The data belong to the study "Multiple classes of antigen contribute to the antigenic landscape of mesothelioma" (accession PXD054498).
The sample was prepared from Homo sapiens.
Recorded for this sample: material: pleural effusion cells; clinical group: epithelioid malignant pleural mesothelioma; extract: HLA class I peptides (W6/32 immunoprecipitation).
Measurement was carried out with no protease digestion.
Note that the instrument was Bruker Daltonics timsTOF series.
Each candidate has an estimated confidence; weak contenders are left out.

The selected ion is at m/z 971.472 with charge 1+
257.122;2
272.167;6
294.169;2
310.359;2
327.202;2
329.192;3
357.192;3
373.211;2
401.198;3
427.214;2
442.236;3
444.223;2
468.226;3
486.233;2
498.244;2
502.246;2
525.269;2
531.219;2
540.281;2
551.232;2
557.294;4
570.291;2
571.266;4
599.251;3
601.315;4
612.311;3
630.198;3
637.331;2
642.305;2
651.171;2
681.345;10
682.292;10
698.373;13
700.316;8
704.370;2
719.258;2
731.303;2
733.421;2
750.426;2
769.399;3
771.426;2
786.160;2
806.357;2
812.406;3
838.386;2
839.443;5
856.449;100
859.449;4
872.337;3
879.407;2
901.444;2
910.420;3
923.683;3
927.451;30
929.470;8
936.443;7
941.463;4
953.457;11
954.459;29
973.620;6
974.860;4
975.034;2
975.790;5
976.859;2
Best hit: DSAPVETPR (0.99)
Intensity explained: 56%
Bond coverage: 7 of 8
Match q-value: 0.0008
Protein's organism: Homo sapiens
Fragment matches: y2 (272.17) | y3 (373.21) | y4 (502.25) | y5 (601.32) | y6 (698.37) | y7 (769.40) | y8 (856.45) | b6 (599.25) | b7 (700.32) | y6-NH3 (681.35) | b7-H2O (682.29) | a6 (571.27) | precursor-H2O (953.46) | precursor-NH3 (954.46) | int. PVET (427.21)